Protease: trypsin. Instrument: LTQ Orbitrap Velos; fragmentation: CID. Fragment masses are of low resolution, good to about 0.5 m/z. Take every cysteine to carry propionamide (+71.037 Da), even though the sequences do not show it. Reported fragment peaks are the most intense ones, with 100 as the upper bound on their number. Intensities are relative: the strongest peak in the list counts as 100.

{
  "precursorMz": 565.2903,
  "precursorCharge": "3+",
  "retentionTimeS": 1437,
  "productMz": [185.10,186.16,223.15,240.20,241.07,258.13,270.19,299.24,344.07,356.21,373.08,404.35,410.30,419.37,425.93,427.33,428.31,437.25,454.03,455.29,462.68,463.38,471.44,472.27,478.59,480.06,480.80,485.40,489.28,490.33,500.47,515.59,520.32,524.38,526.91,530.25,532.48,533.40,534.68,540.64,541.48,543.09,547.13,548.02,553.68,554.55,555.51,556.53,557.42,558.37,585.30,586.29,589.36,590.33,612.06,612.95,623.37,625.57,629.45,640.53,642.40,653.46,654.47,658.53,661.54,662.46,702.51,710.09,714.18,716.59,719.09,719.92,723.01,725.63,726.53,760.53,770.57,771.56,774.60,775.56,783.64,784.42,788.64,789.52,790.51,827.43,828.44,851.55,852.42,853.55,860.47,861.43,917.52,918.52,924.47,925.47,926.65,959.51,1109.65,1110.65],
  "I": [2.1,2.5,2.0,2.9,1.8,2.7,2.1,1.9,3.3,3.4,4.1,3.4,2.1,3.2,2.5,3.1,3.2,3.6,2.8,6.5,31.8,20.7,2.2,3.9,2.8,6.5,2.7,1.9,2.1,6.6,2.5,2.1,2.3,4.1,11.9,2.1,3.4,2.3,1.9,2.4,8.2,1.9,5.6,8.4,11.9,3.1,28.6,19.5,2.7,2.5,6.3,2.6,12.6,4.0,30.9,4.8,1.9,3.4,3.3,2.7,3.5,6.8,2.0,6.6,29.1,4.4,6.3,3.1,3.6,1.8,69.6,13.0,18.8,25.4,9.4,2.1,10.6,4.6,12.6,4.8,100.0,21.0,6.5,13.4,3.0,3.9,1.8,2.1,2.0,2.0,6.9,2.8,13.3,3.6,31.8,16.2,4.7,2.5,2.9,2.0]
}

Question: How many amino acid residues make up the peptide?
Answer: 14 residues.

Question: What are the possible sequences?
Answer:
* KEDVIGKPCSEVYR, probability 99%

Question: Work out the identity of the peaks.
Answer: 258.13 = b2; 373.08 = b3; 437.25 = y3; 462.68 = y7^2; 472.27 = b4; 526.91 = y8^2; 555.51 = y9^2; 585.30 = b5; 586.29 = b5 M+1; 612.06 = y10^2; 642.40 = b6; 653.46 = y5; 654.47 = y5 M+1; 661.54 = y11^2; 719.09 = y12^2; 770.57 = b7; 771.56 = b7 M+1; 774.60 = y13-18^2; 783.64 = y13^2; 827.43 = y6; 828.44 = y6 M+1; 924.47 = y7; 925.47 = y7 M+1; 1109.65 = y9

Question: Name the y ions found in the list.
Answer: y3, y5, y6, y7, y8, y9, y10, y11, y12 and y13.